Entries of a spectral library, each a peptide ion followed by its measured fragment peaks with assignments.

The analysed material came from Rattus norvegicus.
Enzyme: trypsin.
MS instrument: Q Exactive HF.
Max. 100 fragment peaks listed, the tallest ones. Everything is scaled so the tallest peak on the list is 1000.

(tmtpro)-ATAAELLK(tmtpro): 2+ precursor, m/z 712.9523
[110.0713]=139
[116.0706]=22
[120.0808]=66
[136.0757]=50
[153.1023]=20
[158.0925]=17
[167.0815]=15
[175.1190]=95
[185.0921]=23
[201.1058]=18
[227.1027]=32
[229.1007]=18
[230.1703]=149
[232.1771]=27
[233.1803]=58
[274.1877]=39
[305.2147]=159 "whole tag"
[323.2251]=111
[348.2568]=52 "a1"
[376.2520]=161 "b1"
[388.2888]=85
[404.2836]=29
[406.2622]=23
[418.2983]=17
[434.2566]=18
[440.2831]=25
[449.3093]=21 "a2"
[451.3203]=327 "y1"
[465.2437]=39
[477.2996]=76 "b2"
[490.3309]=32
[503.3519]=43
[520.3406]=19 "a3"
[548.3371]=98 "b3"
[562.3519]=23
[564.4045]=147 "y2"
[570.3323]=22
[579.3787]=33
[602.3243]=15
[607.3198]=15
[608.3223]=22
[619.3745]=113 "b4"
[632.3369]=59
[632.3940]=48
[637.4005]=55
[641.3687]=36
[677.4888]=113 "y3"
[701.4628]=18
[703.9493]=37 "precursor-H2O^2"
[716.4277]=28
[720.4171]=41 "a5"
[729.3892]=213
[742.4448]=49
[748.4166]=301 "b5"
[760.4531]=73
[800.4256]=36
[806.5314]=77 "y4"
[807.4368]=17
[817.4747]=44
[825.4301]=36
[833.5087]=22 "a6"
[837.4897]=15
[861.4999]=302 "b6"
[873.4623]=27
[877.5682]=88 "y5"
[929.4690]=50
[948.6063]=60 "y6"
[971.5510]=18
[974.5858]=164 "b7"
[992.5974]=17
[994.4996]=19
[1008.5565]=19
[1033.5919]=17
[1049.6534]=91 "y7"
[1120.6932]=52
[1180.7491]=18
[1192.7307]=26
[1195.7373]=58
[1246.7498]=29
[1250.7633]=49
[1262.6643]=33
[1263.7653]=430
[1264.6475]=36
[1265.6218]=45
[1266.6628]=38
[1268.6598]=29
[1268.7800]=646
[1270.6462]=37
[1375.7830]=23
[1423.8046]=90
[1424.8994]=1000 "precursor"
[1425.7531]=100
[1446.8223]=31
[1515.8444]=15
[1533.8513]=19
[1662.8951]=48
[1735.9456]=18
[1763.9441]=26
[1846.9816]=54
[1864.9948]=27
Certainty: almost certain

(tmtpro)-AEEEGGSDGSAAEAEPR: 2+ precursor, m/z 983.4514
[175.1188]=23 "y1"
[230.1701]=33
[233.1803]=10
[255.1450]=46 "y2-NH3"
[272.1717]=214 "y2"
[305.2144]=19 "whole tag"
[323.2249]=13
[348.2564]=16 "a1"
[376.2516]=64 "b1"
[472.2515]=58 "y4"
[505.2941]=36 "b2"
[601.2939]=10 "y5"
[606.3411]=11 "a3"
[634.3364]=44 "b3"
[672.3329]=17 "y6"
[735.3838]=11 "a4"
[743.3689]=13 "y7"
[763.3788]=46 "b4"
[820.4040]=16 "b5"
[877.4207]=16 "b6"
[887.4210]=268 "y9"
[951.4982]=13
[962.4409]=10
[964.4460]=23 "b7"
[974.4451]=50 "precursor-H2O^2"
[1002.4454]=16 "y10"
[1079.4808]=67 "b8"
[1146.5029]=17 "y12"
[1203.5231]=91 "y13"
[1223.5323]=17 "b10"
[1294.5742]=15 "b11"
[1332.5660]=47 "y14"
[1365.6105]=21 "b12"
[1461.6086]=49 "y15"
[1494.6500]=26 "b13"
[1565.6866]=15 "b14"
[1590.6510]=43 "y16"
[1661.6888]=18
[1694.7301]=39 "b15"
[1736.7310]=29
[1787.7377]=32
[1790.7584]=26
[1792.7589]=39
[1804.7560]=184
[1809.7731]=407
[1834.7544]=12
[1836.7708]=11
[1964.8916]=1000
Certainty: almost certain